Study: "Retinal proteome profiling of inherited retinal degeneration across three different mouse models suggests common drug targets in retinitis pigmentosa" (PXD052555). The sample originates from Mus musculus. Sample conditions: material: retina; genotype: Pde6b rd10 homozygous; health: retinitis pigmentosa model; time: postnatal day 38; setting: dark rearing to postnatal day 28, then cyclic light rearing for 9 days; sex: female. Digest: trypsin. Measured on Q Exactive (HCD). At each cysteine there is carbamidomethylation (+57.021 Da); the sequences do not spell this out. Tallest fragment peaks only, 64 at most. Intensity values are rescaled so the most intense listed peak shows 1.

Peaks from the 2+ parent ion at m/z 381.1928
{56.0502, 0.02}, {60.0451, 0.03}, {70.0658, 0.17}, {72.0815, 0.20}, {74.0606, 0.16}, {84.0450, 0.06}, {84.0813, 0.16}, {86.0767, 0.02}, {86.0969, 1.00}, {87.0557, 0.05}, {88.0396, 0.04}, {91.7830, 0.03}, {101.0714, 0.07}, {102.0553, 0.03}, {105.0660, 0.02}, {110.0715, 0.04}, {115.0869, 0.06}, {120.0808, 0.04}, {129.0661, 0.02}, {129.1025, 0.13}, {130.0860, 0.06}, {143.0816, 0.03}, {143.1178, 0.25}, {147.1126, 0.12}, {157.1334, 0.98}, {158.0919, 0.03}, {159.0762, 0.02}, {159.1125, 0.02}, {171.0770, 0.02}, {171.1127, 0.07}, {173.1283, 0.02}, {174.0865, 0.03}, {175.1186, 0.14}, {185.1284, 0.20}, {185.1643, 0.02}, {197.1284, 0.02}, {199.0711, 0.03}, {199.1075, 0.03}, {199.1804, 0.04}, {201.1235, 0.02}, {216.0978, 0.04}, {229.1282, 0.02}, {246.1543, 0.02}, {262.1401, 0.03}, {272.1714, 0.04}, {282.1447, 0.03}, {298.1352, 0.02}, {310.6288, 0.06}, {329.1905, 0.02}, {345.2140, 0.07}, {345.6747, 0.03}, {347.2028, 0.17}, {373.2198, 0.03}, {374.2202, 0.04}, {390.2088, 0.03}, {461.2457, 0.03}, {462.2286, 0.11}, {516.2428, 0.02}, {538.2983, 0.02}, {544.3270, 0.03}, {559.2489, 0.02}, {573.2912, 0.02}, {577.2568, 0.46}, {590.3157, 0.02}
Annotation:
175.12 → y1
246.15 → y2
347.20 → y3
462.23 → y4
577.26 → y5
345.67 → y6^2+
185.13 → b2
158.09 → y1-NH3
229.13 → y2-NH3
329.19 → y3-H2O
559.25 → y5-H2O
282.14 → b3-H2O
157.13 → a2
74.06 → immonium T
86.10 → immonium L/I
88.04 → immonium D
Candidate sequences:
* ALDDTAR (near certain, 99%)
Modifications: none; Elemental formula: C30H52N10O13; Theoretical neutral mass: 760.3715 Da; Matched intensity: 58%; Bonds covered: 6 of 6; Source protein: Lamin-B1 (Lmnb1, P14733); Taxon: Mus musculus; Neutral mass: 760.371 Da; Residues whose order the peaks leave open: none